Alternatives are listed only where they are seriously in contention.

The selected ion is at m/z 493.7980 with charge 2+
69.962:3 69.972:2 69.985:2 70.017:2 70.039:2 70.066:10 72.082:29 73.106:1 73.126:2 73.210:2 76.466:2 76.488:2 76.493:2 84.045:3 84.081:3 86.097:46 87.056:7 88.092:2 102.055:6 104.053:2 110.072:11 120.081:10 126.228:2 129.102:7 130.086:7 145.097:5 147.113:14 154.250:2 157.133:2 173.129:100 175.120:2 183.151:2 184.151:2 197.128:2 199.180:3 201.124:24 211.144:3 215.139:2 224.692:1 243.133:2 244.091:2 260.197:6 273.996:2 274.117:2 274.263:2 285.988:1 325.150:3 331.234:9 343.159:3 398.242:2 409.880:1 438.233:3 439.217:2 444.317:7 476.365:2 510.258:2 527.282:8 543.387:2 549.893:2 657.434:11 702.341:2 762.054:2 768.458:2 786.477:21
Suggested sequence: SLENVLAIK
Confidence: 0.99
Monoisotopic mass: 985.5808 Da; Matched intensity: 74%; Cleavages seen: 7 of 8; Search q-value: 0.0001; Protein: Spermine synthase, isoform C (Sms, X2JB05); Position in protein: 99-107; Order not fixed by the main ion series: S1-L2
What each peak is:
y1 +K 147.113
y2 +I 260.197
y3 +A 331.234
y4 +L 444.317
y5 +V 543.387
y6 +N 657.434
y7 +E 786.477
b2 +SL 201.124
y1-H2O 129.102
y1-NH3 130.086
y7-H2O 768.458
a2 173.129
LE-CO internal 215.139
LE internal 243.133
EN internal 244.091
ENV-H2O internal 325.150
ENV internal 343.159
NVLA internal 398.242
Imm-V 72.082
Imm-E-H2O 84.045
Imm-K-NH3 84.081
Imm-L/I 86.097
Imm-N 87.056
Imm-E 102.055

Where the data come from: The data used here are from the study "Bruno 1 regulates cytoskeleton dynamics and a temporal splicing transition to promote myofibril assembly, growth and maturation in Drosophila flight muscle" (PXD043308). organism=Drosophila melanogaster. The proteins had been digested by trypsin. Acquired on Q Exactive HF with HCD.